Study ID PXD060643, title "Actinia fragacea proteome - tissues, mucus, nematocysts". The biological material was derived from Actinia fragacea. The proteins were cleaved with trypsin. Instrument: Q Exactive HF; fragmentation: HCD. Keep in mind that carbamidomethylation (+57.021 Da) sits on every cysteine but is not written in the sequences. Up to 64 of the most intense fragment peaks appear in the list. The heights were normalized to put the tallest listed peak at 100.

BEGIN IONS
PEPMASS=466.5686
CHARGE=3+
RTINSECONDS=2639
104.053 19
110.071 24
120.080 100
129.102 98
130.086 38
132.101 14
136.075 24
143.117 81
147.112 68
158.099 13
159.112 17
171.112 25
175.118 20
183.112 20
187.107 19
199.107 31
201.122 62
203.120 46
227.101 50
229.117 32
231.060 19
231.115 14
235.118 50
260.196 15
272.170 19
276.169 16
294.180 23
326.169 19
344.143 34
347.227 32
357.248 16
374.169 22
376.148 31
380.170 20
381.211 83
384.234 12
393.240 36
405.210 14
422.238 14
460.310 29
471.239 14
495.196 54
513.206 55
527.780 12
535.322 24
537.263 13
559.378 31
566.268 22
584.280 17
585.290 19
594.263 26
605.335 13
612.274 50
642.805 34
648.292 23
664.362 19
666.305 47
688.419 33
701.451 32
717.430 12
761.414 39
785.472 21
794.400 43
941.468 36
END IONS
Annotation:
y1+	147.112
y2+	294.180
y3+	422.238
y4+	537.263
y5+	666.305
y6+	794.400
y7+	941.468
y7++	471.239
y8++	527.780
y9++	585.290
y10++	642.805
b2+	229.117
b3+	344.143
y1-H2O+	129.102
y1-NH3+	130.086
y2-H2O+	276.169
y3-NH3+	405.210
y5-H2O+	648.292
a2+	201.122
imm F	120.080
Candidate sequences:
  LDDLFKEDQFK: very high, 99%
Modified residues: none
Molecular formula: C64H96N14O21
Calculated mass: 1396.6874 Da
Explained intensity: 37%
Cleavages seen: 10 of 10
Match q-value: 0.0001
Protein match: procollagen-proline 3-dioxygenase (LOC116308765, A0A6P8J5V7)